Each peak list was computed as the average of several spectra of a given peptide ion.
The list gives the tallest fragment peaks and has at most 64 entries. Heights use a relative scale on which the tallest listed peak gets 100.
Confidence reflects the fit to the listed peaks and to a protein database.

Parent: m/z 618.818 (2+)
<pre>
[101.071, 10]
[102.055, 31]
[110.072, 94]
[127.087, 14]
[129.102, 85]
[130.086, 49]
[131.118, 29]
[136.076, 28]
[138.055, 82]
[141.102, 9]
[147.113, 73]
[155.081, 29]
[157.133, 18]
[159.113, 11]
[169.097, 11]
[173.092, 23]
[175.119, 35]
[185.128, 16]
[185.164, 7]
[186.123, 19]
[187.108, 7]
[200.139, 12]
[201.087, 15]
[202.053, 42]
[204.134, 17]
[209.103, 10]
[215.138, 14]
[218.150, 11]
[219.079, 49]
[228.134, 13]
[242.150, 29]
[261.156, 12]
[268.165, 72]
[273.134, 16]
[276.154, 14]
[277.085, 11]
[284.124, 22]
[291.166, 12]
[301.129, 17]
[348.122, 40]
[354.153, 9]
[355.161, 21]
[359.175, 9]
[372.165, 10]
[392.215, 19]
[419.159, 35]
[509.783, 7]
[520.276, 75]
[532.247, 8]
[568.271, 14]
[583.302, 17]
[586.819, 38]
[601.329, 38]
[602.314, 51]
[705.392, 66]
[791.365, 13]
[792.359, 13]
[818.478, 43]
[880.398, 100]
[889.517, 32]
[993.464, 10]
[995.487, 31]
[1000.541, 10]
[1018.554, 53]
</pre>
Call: AM(ox)EAIGKPFEK [very high]
Formula: C55H89N13O17S; Matched intensity: 45%; Backbone bonds with an ion: 8 of 10; Protein's organism: Escherichia coli; Order not fixed by the main ion series: G6-K7, P8-F9
Identified fragments:
| m/z | ion |
|---|---|
| 102.055 | immonium E |
| 129.102 | y1-H2O |
| 130.086 | y1-NH3 |
| 147.113 | y1 |
| 155.081 | b2-CH4SO |
| 219.079 | b2 |
| 242.150 | int AIG |
| 276.154 | y2 |
| 284.124 | b3-CH4SO |
| 348.122 | b3 |
| 355.161 | b4-CH4SO |
| 419.159 | b4 |
| 509.783 | y9²⁺ |
| 520.276 | y4 |
| 532.247 | b5 |
| 583.302 | y10²⁺ |
| 586.819 | prec-CH4SO²⁺ |
| 705.392 | y6 |
| 818.478 | y7 |
| 889.517 | y8 |
| 1000.541 | y9-H2O |
| 1018.554 | y9 |

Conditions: The specimen is from Escherichia coli. How were the ions fragmented? By HCD.